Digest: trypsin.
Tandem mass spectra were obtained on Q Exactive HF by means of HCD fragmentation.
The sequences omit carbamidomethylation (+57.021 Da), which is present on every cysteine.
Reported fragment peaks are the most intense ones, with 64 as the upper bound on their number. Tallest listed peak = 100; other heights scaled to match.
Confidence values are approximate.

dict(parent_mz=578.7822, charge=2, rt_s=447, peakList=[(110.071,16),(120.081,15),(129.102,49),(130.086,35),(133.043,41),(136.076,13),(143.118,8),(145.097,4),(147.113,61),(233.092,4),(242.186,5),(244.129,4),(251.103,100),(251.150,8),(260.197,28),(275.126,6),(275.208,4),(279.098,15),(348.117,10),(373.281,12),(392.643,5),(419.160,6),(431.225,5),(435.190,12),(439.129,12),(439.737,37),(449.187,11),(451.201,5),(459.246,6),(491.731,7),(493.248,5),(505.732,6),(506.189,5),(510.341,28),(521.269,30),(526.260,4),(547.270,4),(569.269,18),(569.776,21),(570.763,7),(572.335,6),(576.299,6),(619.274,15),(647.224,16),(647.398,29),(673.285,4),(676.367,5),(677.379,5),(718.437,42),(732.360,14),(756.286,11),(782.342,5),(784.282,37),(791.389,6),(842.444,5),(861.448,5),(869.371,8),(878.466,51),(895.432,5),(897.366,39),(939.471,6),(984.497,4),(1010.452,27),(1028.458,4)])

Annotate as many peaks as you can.
147.113 y1 +K; 260.197 y2 +L; 373.281 y3 +L; 510.341 y4 +H; 647.398 y5 +H; 718.437 y6 +A; 878.466 y7 +C; 439.737 y7++; 521.269 y8++ +Y; 279.098 b2 +DY; 439.129 b3 +C; 647.224 b5 +AH; 784.282 b6 +H; 392.643 b6++; 897.366 b7 +L; 449.187 b7++; 1010.452 b8 +L; 505.732 b8++; 129.102 y1-H2O; 130.086 y1-NH3; 242.186 y2-H2O; 861.448 y7-NH3; 431.225 y7-NH3++; 251.103 a2; 756.286 a6; 869.371 a7; 569.776 p-H2O++; 251.150 internal HL; 275.126 internal HH; 459.246 internal AHHL; 506.189 internal CAHH; 110.071 imm(H); 133.043 imm(C(cam)); 136.076 imm(Y)

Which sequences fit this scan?
DYCAHHLLK [confident]

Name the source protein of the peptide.
vesicle-fusing ATPase (F2P81_010549, A0A6A4SY33), residues 1004 to 1012; number of other genes with the same peptide: 2.

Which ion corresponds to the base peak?
m/z 251.103 corresponds to a2, i.e. the first 2 residues (DY), charge 1+, minus CO.

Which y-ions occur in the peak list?
y1, y2, y3, y4, y5, y6, y7 and y8.

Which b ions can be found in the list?
b2, b3, b5, b6, b7 and b8.